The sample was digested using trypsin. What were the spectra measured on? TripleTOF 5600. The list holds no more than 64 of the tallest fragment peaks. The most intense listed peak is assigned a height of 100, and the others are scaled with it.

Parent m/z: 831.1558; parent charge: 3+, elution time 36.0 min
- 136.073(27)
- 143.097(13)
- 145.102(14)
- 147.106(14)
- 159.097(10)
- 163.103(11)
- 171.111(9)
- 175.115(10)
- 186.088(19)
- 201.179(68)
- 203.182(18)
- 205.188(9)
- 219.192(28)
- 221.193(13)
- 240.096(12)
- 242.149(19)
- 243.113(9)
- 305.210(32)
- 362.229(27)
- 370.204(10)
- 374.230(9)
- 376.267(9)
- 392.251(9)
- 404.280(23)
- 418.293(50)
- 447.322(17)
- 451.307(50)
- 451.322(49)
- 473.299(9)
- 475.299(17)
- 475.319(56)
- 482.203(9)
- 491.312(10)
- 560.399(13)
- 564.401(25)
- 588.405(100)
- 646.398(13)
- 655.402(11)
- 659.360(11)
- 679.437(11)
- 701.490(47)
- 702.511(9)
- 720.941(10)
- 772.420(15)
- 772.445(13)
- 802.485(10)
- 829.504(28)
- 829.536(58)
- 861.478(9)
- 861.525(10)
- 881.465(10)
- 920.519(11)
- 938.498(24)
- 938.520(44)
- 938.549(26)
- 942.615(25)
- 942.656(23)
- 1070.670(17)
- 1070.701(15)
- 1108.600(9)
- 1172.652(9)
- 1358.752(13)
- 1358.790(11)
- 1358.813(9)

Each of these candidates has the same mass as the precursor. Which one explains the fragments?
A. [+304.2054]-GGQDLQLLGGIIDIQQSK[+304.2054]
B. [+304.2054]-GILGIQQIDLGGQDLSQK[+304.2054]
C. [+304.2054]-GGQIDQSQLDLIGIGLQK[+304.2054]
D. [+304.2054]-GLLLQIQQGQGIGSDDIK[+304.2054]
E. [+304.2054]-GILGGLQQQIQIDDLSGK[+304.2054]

D, sequence [+304.2054]-GLLLQIQQGQGIGSDDIK[+304.2054]. The number of matched b and y ions is 2 for A, 4 for B, 2 for C, 12 for D and 5 for E.

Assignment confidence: confident
Identified fragments: y1 451.322; y2 564.401; y3 679.437; y6 938.520; y8 1108.600; b1 362.229; b2 475.319; b3 588.405; b4 701.490; b5 829.536; b6 942.615; b7 1070.701; a2 447.322; a3 560.399